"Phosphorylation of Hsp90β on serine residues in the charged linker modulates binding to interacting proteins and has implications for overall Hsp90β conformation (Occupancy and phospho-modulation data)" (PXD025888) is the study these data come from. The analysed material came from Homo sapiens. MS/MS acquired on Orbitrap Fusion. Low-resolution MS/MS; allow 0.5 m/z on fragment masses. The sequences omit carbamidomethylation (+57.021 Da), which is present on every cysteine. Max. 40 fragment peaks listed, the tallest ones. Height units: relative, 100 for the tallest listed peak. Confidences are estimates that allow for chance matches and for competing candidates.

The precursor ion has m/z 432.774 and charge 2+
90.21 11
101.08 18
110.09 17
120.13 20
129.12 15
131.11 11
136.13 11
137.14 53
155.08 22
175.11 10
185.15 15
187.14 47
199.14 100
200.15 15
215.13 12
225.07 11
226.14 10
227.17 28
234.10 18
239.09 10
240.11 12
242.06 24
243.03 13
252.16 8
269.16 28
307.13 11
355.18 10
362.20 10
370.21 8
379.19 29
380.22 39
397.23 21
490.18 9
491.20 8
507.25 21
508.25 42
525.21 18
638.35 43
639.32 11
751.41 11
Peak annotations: 137.14 y1-H2O | 155.08 y1 | 199.14 a2 | 227.17 b2 | 252.16 y2-NH3 | 269.16 y2 | 379.19 y3-H2O | 380.22 y3-NH3 | 397.23 y3 | 508.25 y4-NH3 | 525.21 y4 | 638.35 y5 | 639.32 y5 isotope | 751.41 y6
Candidate peptides:
* LLIQQNK(+8) [confident, 99%]
PTMs: a heavy SILAC label on K7; Theoretical neutral mass: 863.5320 Da; Intensity explained: 55%; Neutral mass: 863.533 Da; Stretches of unproven order: none